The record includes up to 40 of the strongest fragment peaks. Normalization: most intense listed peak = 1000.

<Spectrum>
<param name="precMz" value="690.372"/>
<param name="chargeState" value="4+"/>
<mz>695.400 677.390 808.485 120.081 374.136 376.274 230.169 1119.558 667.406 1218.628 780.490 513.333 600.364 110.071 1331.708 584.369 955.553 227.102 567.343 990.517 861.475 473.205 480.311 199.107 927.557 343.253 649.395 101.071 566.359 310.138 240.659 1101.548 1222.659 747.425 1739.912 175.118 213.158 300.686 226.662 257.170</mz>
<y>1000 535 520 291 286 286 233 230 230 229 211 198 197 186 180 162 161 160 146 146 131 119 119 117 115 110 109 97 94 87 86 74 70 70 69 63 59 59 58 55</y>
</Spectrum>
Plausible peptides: {"[TMT6plex]-LHSQLFPEM[Oxidation]VLVEENFSHK[TMT6plex]": "very strong"}
Chemical formula: C120[13C]8H198N28[15N]2O35S
Calculated mass: 2757.4566 Da
Bond coverage: 14 of 18
Precursor neutral mass: 2757.459 Da
Order not shown by the fragments: P7-V10, N15-F16
Explained peaks: {"immonium Q": 101.071, "immonium H": 110.071, "immonium F": 120.081, "int(PE-CO)": 199.107, "int(VL)": 213.158, "int(PE)": 227.102, "intact tag": 230.169, "b2 2+": 240.659, "y2 2+": 257.170, "y3 2+": 300.686, "b1": 343.253, "int(PEM[Oxidation])": 374.136, "y1": 376.274, "int(PEM[Oxidation]V)": 473.205, "b2": 480.311, "y2": 513.333, "b3": 567.343, "y3": 600.364, "a4": 667.406, "b4-H2O": 677.390, "b4": 695.400, "a5": 780.490, "b5": 808.485, "y5": 861.475, "a6": 927.557, "b6": 955.553, "y6": 990.517, "y7-H2O": 1101.548, "y7": 1119.558, "y8": 1218.628, "y9": 1331.708, "y13-CH4SO": 1739.912}

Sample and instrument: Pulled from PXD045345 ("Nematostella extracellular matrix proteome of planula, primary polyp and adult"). The material is from Nematostella vectensis. Sample conditions: material: decellularized mesoglea (extracellular matrix). Proteolysis: trypsin. The spectra were recorded on Q Exactive.